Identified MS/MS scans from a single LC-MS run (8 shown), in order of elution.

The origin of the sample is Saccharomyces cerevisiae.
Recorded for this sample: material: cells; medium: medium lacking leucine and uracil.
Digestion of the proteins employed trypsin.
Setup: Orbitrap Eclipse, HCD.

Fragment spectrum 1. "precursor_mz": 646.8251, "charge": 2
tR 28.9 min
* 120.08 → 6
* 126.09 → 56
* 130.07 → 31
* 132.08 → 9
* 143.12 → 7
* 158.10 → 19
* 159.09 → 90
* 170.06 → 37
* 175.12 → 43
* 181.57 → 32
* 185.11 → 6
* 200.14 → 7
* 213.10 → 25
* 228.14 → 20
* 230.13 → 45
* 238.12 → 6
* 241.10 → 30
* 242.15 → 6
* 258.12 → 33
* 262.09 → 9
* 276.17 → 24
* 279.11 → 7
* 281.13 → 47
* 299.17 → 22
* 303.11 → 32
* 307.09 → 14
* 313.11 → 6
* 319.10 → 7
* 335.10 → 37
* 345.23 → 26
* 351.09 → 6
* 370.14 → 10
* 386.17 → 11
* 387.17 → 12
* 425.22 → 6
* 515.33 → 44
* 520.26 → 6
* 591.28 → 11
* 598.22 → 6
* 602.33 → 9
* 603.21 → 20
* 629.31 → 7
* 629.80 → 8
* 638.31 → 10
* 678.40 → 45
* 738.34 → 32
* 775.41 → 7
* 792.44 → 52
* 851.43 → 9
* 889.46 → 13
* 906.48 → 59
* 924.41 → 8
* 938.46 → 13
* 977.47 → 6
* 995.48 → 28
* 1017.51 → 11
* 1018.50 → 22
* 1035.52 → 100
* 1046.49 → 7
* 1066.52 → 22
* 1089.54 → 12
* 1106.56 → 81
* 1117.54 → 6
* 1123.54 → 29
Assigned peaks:
126.09,imm K(ac)-NH3
143.12,imm K(ac)
159.09,imm W
175.12,y(1)
230.13,a(2)
258.12,b(2)
345.23,y(2)
387.17,b(3)
515.33,y(3)
598.22,b(5)-NH3
638.31,precursor-NH3²⁺
678.40,y(4)
775.41,y(5)-NH3
792.44,y(5)
889.46,y(6)-NH3
906.48,y(6)
1017.51,y(7)-H2O
1018.50,y(7)-NH3
1035.52,y(7)
1089.54,y(8)-NH3
1106.56,y(8)
Candidate peptides:
1. WAENNYK[+42.0106]K[+42.0106]R (strong)
Modifications: acetylation on K7 and acetylation on K8
Formula: C58H85N17O17
Calculated monoisotopic mass: 1291.6309 Da
Precursor error: +3.6 ppm
Cleavages seen: 8 of 8
From protein: Small ribosomal subunit protein uS12A (RPS23A, P0CX29)
Position in protein: 24-32
Organism: Saccharomyces cerevisiae
Precursor neutral mass: 1291.636 Da
Stretches of unproven order: none

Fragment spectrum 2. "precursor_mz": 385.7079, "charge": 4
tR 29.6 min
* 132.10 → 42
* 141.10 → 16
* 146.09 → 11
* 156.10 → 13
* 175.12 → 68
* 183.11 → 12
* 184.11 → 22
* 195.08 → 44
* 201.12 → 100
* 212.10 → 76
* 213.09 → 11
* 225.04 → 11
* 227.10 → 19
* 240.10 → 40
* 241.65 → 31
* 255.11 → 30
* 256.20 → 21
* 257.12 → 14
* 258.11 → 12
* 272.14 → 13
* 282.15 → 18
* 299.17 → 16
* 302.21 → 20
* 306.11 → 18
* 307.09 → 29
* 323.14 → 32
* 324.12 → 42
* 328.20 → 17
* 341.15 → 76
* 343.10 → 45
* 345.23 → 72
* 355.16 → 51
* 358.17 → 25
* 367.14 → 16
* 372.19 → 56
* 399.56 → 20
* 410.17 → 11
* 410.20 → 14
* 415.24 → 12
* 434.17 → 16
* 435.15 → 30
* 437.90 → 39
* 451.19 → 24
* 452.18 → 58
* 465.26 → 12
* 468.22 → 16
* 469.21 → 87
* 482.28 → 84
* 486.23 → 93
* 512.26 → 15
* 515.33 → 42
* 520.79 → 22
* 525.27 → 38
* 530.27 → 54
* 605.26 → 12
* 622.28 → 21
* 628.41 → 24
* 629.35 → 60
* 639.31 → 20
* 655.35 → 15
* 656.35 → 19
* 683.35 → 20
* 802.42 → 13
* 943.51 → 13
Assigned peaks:
175.12,y(1)
201.12,a(2)
241.65,y(3)²⁺
328.20,y(2)-NH3
345.23,y(2)
399.56,y(9)³⁺
437.90,y(10)³⁺
465.26,y(3)-NH3
482.28,y(3)
520.79,y(8)²⁺
629.35,y(4)
656.35,y(10)²⁺
683.35,b(11)²⁺
943.51,y(7)
Candidate peptides:
1. DLDRPGSK[+42.0106]FHK[+42.0106]R (strong)
Modifications: acetylation on K8 and acetylation on K11
Formula: C67H106N22O20
Calculated monoisotopic mass: 1538.7954 Da
Precursor error: +4.6 ppm
Cleavages seen: 8 of 11
From protein: Large ribosomal subunit protein uL3 (RPL3, P14126)
Position in protein: 59-70
Organism: Saccharomyces cerevisiae
Precursor neutral mass: 1538.802 Da
Stretches of unproven order: D1-L2, G6-K8

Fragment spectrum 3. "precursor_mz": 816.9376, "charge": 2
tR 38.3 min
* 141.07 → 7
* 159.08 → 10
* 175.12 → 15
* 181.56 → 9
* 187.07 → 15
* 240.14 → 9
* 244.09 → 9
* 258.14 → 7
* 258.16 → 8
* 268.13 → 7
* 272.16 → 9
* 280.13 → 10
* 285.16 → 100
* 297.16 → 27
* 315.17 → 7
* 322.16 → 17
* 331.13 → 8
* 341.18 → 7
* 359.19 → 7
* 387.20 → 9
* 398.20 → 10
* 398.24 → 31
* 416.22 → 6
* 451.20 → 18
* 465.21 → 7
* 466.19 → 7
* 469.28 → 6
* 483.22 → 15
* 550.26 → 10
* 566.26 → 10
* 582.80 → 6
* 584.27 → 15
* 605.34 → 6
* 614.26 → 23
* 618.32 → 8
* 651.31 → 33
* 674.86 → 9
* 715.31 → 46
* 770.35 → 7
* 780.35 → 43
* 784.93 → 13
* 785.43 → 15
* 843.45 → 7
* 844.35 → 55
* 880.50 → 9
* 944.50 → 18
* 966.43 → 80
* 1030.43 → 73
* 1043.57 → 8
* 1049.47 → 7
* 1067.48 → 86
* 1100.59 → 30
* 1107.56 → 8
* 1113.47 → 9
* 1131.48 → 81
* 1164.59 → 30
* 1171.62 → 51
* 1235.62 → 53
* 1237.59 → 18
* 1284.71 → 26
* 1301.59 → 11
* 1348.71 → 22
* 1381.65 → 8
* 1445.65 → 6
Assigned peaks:
175.12,y(1)
268.13,b(2)-NH3
285.16,b(2)
387.20,b(7)-NH3²⁺
398.24,b(3)
469.28,b(4)
582.80,y(9)²⁺
605.34,y(4)
618.32,y(10)²⁺
674.86,y(11)²⁺
784.93,precursor-CH4SO²⁺
785.43,precursor-CH4SO²⁺ isotope
843.45,y(6)
880.50,y(7)-CH4SO
944.50,y(7)
1043.57,y(8)-CH4SO
1100.59,y(9)-CH4SO
1107.56,y(8)
1164.59,y(9)
1171.62,y(10)-CH4SO
1235.62,y(10)
1284.71,y(11)-CH4SO
1348.71,y(11)
Candidate peptides:
1. NK[+42.0106]IAGYTTHLM[+15.9949]K[+42.0106]R (strong)
Modifications: acetylation on K2, oxidation on M11 and acetylation on K12
Formula: C71H117N21O21S
Calculated monoisotopic mass: 1631.8454 Da
Precursor error: +9.4 ppm
Cleavages seen: 8 of 12
Precursor neutral mass: 1631.861 Da
Stretches of unproven order: N1-K2, T8-H9, L10-K12

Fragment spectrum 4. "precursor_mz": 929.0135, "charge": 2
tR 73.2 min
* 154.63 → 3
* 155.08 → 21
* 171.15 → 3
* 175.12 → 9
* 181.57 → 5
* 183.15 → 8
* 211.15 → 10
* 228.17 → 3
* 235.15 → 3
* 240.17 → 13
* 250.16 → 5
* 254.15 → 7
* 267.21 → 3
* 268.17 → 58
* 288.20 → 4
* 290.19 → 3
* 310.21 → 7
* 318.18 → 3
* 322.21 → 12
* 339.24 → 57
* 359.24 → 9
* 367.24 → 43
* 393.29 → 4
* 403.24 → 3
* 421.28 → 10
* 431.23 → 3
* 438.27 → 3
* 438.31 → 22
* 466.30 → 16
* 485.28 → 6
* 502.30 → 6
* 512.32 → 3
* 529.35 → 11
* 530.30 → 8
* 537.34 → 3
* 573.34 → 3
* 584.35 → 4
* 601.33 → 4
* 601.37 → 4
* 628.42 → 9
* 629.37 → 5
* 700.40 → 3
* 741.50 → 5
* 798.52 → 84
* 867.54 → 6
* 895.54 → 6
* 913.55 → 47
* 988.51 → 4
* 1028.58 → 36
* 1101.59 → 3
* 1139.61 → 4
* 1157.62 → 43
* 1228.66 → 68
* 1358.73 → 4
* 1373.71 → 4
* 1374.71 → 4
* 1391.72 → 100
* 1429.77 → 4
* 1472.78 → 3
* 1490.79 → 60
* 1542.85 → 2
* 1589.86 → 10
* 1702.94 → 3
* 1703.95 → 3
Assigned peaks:
155.08,b(2)
175.12,y(1)
183.15,int. PL-CO
211.15,int. PL
240.17,a(3)
250.16,b(3)-H2O
268.17,b(3)
288.20,y(2)
310.21,int. PLV
339.24,a(4)
359.24,y(3)
367.24,b(4)
438.31,a(5)
466.30,b(5)
601.37,a(6)
629.37,b(6)
700.40,b(7)
913.55,y(8)
1028.58,y(9)
1139.61,y(10)-H2O
1157.62,y(10)
1228.66,y(11)
1373.71,y(12)-H2O
1374.71,y(12)-NH3
1391.72,y(12)
1472.78,y(13)-H2O
1490.79,y(13)
1589.86,y(14)
1702.94,y(15)
1703.95,y(15) isotope
Candidate peptides:
1. GPLVVYAEDNGIVK[+43.0058]ALR (strong)
Modifications: carbamylation on K14
Formula: C83H137N23O25
Calculated monoisotopic mass: 1856.0156 Da
Precursor error: -1.7 ppm
Cleavages seen: 11 of 16
Precursor neutral mass: 1856.012 Da
Stretches of unproven order: G1-P2, N10-K14

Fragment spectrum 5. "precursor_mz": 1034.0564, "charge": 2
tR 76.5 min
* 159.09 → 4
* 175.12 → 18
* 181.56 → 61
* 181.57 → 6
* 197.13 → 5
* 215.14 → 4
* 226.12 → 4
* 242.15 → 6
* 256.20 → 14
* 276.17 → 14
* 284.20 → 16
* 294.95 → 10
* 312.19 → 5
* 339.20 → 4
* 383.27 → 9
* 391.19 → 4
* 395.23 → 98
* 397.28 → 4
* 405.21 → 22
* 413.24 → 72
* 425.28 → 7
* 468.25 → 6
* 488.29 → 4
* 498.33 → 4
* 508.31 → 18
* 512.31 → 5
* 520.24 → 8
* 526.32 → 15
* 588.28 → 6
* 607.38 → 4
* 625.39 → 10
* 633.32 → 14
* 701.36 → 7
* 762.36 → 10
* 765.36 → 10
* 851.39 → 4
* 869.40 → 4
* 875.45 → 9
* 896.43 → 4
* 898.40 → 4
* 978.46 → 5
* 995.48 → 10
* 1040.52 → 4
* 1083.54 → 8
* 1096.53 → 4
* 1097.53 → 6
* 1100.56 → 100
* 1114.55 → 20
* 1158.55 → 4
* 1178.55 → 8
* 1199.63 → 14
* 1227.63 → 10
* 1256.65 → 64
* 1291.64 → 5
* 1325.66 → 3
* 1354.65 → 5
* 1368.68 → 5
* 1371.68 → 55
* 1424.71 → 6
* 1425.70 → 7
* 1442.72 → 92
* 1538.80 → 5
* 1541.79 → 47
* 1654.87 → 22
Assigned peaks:
175.12,y(1)
197.13,int. VP
215.14,a(2)
226.12,int. PQ
242.15,int. QL
256.20,int. LK[+42.0106]-CO
276.17,y(2)
284.20,int. LK[+42.0106]
339.20,int. PQL
383.27,int. K[+42.0106]LV
395.23,b(3)-H2O
397.28,int. LK[+42.0106]L
405.21,y(3)
413.24,b(3)
468.25,int. PQLE
498.33,a(4)
508.31,b(4)-H2O
520.24,y(4)
526.32,b(4)
607.38,b(5)-H2O
625.39,b(5)
633.32,y(5)
762.36,y(6)
875.45,y(7)
1083.54,y(9)-NH3
1100.56,y(9)
1199.63,y(10)
1256.65,y(11)
1354.65,y(12)-NH3
1371.68,y(12)
1424.71,y(13)-H2O
1425.70,y(13)-H2O isotope
1442.72,y(13)
1541.79,y(14)
1654.87,y(15)
Candidate peptides:
1. ELK[+42.0106]LVAN[+0.9840]GVPQLEIDETR (strong)
Modifications: acetylation on K3 and deamidation on N7
Formula: C90H151N23O32
Calculated monoisotopic mass: 2066.0896 Da
Precursor error: +4.2 ppm
Cleavages seen: 14 of 17
From protein: Arginine biosynthesis bifunctional protein ArgJ, mitochondrial (ARG7, Q04728)
Position in protein: 381-398
Organism: Saccharomyces cerevisiae
Precursor neutral mass: 2066.098 Da
Stretches of unproven order: E1-K3, P10-Q11

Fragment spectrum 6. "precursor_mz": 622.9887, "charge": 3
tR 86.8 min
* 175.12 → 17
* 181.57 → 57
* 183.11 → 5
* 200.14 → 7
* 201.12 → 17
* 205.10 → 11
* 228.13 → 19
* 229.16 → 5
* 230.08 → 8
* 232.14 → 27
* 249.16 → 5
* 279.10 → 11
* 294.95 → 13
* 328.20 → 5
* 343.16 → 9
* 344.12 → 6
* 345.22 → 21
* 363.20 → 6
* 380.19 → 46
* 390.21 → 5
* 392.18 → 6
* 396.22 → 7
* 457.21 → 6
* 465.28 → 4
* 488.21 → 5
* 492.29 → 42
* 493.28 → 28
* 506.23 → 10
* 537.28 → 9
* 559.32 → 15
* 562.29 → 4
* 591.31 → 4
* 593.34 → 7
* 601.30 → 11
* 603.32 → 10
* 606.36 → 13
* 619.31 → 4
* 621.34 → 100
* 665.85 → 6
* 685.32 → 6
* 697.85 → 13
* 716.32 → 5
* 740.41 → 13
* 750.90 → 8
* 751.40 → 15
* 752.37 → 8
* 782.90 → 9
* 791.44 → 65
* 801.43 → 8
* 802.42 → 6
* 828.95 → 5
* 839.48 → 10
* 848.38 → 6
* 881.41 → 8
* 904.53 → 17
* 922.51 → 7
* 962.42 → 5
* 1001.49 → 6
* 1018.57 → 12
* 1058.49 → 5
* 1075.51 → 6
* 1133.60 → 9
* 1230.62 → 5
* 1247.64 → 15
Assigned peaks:
175.12,y(1)
200.14,a(3)
228.13,b(3)
230.08,int. ND
232.14,y(2)
279.10,int. YD
328.20,y(3)-NH3
343.16,int. DIN
344.12,int. NDN
345.22,y(3)
392.18,int. LYD
396.22,y(6)²⁺
457.21,int. INDN
488.21,b(5)-H2O
492.29,y(4)
506.23,b(5)
591.31,a(6)
601.30,b(6)-H2O
603.32,y(5)-H2O
619.31,b(6)
621.34,y(5)
716.32,b(7)-NH3
791.44,y(6)
848.38,b(8)
904.53,y(7)
962.42,b(9)
1018.57,y(8)
1075.51,b(10)
1133.60,y(9)
1230.62,y(10)-NH3
1247.64,y(10)
Candidate peptides:
1. GGLYDINDNLK[+42.0106]EFLGR picked at isotope +1 (very strong)
Modifications: acetylation on K11
Formula: C83H128N22O27
Calculated monoisotopic mass: 1864.9319 Da
Cleavages seen: 12 of 15
From protein: Saccharolysin (PRD1, P25375)
Position in protein: 682-697
Organism: Saccharomyces cerevisiae
Precursor neutral mass: 1865.944 Da (M+1 peak)
Stretches of unproven order: G1-L3, Y4-D5

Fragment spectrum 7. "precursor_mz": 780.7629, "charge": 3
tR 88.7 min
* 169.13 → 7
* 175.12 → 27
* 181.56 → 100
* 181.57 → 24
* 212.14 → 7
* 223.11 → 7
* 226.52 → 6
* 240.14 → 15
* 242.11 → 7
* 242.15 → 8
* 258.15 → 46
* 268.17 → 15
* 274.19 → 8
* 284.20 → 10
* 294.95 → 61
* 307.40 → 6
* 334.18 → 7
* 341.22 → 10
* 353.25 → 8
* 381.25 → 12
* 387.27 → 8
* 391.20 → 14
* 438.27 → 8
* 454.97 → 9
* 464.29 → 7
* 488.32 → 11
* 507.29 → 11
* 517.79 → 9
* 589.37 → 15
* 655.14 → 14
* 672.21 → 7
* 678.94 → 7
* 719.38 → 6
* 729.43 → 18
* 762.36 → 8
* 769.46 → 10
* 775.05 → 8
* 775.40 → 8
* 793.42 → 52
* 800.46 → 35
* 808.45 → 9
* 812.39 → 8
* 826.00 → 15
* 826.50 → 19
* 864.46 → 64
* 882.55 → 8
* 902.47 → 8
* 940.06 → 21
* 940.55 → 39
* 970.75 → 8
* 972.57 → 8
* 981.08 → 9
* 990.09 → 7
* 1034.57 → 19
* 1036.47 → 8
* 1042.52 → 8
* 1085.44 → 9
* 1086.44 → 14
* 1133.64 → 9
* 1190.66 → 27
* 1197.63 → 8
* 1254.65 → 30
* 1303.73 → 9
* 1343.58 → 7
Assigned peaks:
175.12,y(1)
240.14,b(2)-H2O
258.15,b(2)
268.17,int. PVA
274.19,y(2)
284.20,int. VAL
334.18,int. LGY
381.25,int. PVAL
387.27,y(3)
391.20,int. GYK[+42.0106]
438.27,int. K[+42.0106]PVA
488.32,y(4)
507.29,b(5)-H2O
517.79,y(9)²⁺
589.37,y(5)
719.38,y(6)-NH3
729.43,y(7)-CH4SO
793.42,y(7)
800.46,y(8)-CH4SO
808.45,b(8)-H2O
864.46,y(8)
1034.57,y(9)
1133.64,y(10)-CH4SO
1190.66,y(11)-CH4SO
1197.63,y(10)
1254.65,y(11)
1303.73,y(12)-CH4SO
Candidate peptides:
1. SK[+42.0106]PVALTSFLGYK[+42.0106]AGM[+15.9949]TTIVR (strong)
Modifications: acetylation on K2, acetylation on K13 and oxidation on M16
Formula: C106H174N26O31S
Calculated monoisotopic mass: 2339.2559 Da
Precursor error: +4.7 ppm
Cleavages seen: 11 of 20
From protein: Large ribosomal subunit protein uL3 (RPL3, P14126)
Position in protein: 38-58
Organism: Saccharomyces cerevisiae
Precursor neutral mass: 2339.267 Da
Stretches of unproven order: S1-K2, P3-L10, G15-M16

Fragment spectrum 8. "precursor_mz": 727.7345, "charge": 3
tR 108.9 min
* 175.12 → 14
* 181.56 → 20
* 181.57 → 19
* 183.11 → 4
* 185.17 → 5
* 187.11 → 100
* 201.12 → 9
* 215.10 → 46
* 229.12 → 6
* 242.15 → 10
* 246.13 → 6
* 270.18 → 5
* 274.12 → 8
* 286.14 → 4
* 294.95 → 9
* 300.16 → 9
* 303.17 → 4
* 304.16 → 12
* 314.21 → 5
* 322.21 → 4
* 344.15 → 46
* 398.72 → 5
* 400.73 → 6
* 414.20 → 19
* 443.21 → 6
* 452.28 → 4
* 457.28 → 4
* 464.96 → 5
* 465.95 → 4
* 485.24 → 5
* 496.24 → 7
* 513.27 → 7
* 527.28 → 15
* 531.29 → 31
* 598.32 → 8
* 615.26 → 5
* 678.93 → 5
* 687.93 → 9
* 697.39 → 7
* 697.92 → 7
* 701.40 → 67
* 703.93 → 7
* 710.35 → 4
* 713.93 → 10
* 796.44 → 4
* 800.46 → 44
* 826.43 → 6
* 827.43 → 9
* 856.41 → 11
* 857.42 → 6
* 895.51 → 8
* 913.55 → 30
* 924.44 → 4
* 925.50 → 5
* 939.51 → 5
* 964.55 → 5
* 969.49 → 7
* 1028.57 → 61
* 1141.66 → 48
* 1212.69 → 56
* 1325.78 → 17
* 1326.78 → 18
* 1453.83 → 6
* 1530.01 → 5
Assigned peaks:
175.12,y(1)
187.11,a(2)
201.12,int. VE-CO
215.10,b(2)
229.12,int. VE
242.15,int. LQ
270.18,int. VK[+42.0106]
286.14,int. N[+0.9840]GL
300.16,int. ALD
304.16,y(2)
344.15,b(3)
400.73,y(6)²⁺
414.20,int. N[+0.9840]GLQ
443.21,b(4)
457.28,y(7)²⁺
527.28,int. K[+42.0106]NIE
531.29,y(4)
615.26,b(6)
701.40,y(5)
800.46,y(6)
856.41,b(8)
913.55,y(7)
939.51,b(17)²⁺
969.49,b(9)
1028.57,y(8)
1141.66,y(9)
1212.69,y(10)
1325.78,y(11)
1326.78,y(11) isotope
1453.83,y(12)
Candidate peptides:
1. DVEVN[+0.9840]GLQIALDLVK[+42.0106]NIER (strong)
Modifications: deamidation on N5 and acetylation on K15
Formula: C95H161N25O33
Calculated monoisotopic mass: 2180.1689 Da
Precursor error: +5.9 ppm
Cleavages seen: 15 of 18
From protein: Exportin-1 (CRM1, P30822)
Position in protein: 899-917
Organism: Saccharomyces cerevisiae
Precursor neutral mass: 2180.182 Da
Stretches of unproven order: D1-V2, N5-G6, N16-I17